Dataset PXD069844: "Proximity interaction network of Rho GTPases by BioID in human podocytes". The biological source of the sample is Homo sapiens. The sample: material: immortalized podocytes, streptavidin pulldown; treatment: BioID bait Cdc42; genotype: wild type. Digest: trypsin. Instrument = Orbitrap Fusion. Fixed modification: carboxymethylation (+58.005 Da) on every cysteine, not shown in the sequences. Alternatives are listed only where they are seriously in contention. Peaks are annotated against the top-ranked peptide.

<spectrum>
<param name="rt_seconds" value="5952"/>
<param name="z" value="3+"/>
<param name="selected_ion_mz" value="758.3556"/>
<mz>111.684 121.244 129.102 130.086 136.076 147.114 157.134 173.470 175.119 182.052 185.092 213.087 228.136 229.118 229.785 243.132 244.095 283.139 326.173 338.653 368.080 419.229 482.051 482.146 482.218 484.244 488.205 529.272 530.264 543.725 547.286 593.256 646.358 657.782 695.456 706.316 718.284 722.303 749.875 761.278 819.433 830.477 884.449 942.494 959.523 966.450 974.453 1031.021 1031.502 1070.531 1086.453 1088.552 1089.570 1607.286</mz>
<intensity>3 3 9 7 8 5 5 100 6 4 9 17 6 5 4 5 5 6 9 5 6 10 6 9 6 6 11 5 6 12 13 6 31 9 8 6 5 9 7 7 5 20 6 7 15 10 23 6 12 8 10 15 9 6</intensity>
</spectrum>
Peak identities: 147.11: y1 +K, 419.23: y4 +SGQ, 547.29: y5 +Q, 646.36: y6 +V, 830.48: y8 +AI, 959.52: y9 +E, 1088.55: y10 +E, 974.45: y17++, 213.09: b2 +DP, 326.17: b3 +L, 1086.45: b9, 543.73: b9++, 593.26: b10++ +V, 657.78: b11++ +E, 722.30: b12++ +E, 129.10: y1-H2O, 130.09: y1-NH3, 529.27: y5-H2O, 530.26: y5-NH3, 942.49: y9-NH3, 1070.53: y19-H2O++, 185.09: a2, 228.14: internal QV, 229.12: internal VE
Best match: DPLGCRCPQVEEAIVQSGQK
Posterior probability: 99%
Other possibilities: none in contention
Elemental formula: C93H153N27O35S2
Calculated monoisotopic mass: 2272.0464 Da
Error: -0.6 ppm
Residues whose order the peaks leave open: D1-P2, G4-Q9, A13-I14, S17-Q19